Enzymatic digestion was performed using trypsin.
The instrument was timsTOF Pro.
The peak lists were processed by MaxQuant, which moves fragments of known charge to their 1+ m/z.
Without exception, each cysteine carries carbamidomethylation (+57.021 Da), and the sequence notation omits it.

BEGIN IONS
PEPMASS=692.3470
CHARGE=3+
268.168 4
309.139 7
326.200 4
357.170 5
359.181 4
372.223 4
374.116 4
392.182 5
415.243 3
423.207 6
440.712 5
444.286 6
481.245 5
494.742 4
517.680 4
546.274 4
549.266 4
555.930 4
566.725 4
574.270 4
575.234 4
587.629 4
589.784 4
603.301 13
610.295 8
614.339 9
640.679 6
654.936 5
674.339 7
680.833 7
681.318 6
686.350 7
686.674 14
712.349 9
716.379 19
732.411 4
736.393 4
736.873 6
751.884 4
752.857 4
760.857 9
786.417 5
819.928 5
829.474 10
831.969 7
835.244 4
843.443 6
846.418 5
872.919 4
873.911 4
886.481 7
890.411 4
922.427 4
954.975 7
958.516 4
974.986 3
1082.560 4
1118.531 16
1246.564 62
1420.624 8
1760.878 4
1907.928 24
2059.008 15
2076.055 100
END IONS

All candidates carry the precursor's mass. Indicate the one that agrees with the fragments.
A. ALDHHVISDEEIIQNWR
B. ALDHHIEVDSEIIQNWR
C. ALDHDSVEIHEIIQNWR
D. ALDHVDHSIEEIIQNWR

Option A: ALDHHVISDEEIIQNWR. The number of matched b and y ions is 11 for A, 9 for B, 8 for C and 9 for D.

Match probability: 99%
Annotation: {"603.301": "y4+", "716.379": "y5+", "829.474": "y6+", "415.243": "y6++", "958.516": "y7+", "819.928": "y13++", "574.270": "b5+", "786.417": "b7+", "494.742": "b9++", "1246.564": "b11+", "736.873": "b13++", "686.350": "prec-H2O+++", "686.674": "prec-NH3+++"}